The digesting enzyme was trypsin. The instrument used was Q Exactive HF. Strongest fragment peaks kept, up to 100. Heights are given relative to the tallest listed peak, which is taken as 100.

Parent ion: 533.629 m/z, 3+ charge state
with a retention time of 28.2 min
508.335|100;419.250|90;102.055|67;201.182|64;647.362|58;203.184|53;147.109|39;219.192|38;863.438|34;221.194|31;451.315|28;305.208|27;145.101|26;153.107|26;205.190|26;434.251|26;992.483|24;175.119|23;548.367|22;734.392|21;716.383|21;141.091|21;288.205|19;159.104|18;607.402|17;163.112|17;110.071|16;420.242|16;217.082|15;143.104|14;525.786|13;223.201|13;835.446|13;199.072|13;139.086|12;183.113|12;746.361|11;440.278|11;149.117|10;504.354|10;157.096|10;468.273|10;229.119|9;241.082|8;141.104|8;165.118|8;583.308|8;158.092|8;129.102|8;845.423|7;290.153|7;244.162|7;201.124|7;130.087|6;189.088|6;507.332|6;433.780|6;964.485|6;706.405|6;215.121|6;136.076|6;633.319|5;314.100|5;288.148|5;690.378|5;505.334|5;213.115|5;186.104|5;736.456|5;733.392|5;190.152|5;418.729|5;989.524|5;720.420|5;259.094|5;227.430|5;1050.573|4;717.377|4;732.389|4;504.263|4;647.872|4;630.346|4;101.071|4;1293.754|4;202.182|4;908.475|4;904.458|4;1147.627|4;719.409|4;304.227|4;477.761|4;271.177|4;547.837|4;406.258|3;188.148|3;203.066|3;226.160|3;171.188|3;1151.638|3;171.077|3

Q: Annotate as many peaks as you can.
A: 102.055 -> Imm-E | 226.160 -> y1++ | 305.208 -> intact tag | 419.250 -> b1 | 451.315 -> y1 | 508.335 -> y2 | 607.402 -> y3 | 647.362 -> b3 | 716.383 -> b4-H2O | 717.377 -> b4-NH3 | 719.409 -> y4-NH3 | 734.392 -> b4 | 845.423 -> b5-H2O | 863.438 -> b5 | 964.485 -> a6 | 992.483 -> b6

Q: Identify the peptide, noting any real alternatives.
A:
1. [iTRAQ8plex]-NIDSEEVGK[iTRAQ8plex] (prob. 99%)